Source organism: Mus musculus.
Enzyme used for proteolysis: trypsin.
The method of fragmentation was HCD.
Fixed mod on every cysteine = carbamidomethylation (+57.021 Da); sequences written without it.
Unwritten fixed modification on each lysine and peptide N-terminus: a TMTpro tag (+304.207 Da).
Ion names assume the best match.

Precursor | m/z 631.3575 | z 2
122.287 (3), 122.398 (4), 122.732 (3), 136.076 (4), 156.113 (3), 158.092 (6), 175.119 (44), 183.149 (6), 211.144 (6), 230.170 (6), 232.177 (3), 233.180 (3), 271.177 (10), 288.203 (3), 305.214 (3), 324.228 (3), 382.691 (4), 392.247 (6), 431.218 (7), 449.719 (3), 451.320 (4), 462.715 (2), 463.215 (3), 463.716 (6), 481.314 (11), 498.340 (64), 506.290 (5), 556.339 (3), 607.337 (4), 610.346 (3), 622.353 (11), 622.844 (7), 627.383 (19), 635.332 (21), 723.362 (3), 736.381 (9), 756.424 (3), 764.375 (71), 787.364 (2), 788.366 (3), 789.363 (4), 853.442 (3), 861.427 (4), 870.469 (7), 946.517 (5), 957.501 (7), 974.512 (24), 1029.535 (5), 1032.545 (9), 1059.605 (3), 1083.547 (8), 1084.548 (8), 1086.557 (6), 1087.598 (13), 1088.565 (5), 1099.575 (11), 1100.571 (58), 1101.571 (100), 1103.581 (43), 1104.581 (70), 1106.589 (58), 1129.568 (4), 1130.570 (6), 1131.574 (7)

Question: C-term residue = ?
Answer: Arginine (R)

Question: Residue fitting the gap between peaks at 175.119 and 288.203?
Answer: The match is leucine or isoleucine (L/I): gap 113.084, residue mass 113.084.

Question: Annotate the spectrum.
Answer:
175.12 y1 +R
288.20 y2 +L
498.34 y4 +PL
627.38 y5 +E
756.42 y6 +E
870.47 y7 +N
392.25 b1 +S
506.29 b2 +N
635.33 b3 +E
764.38 b4 +E
861.43 b5 +P
974.51 b6 +L
1087.60 b7 +L
158.09 y1-NH3
271.18 y2-NH3
481.31 y4-NH3
853.44 y7-NH3
607.34 a3
736.38 a4
946.52 a6
1059.61 a7
622.35 precursor-H2O^2+
622.84 precursor-NH3^2+
183.15 int PL-CO
211.14 int PL
324.23 int PLL
305.21 whole tag

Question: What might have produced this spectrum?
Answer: SNEEPLLR
Posterior probability: 99%

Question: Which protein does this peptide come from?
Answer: Ribonucleoside-diphosphate reductase subunit M2 B (Rrm2b, Q6PEE3), residues 29 to 36.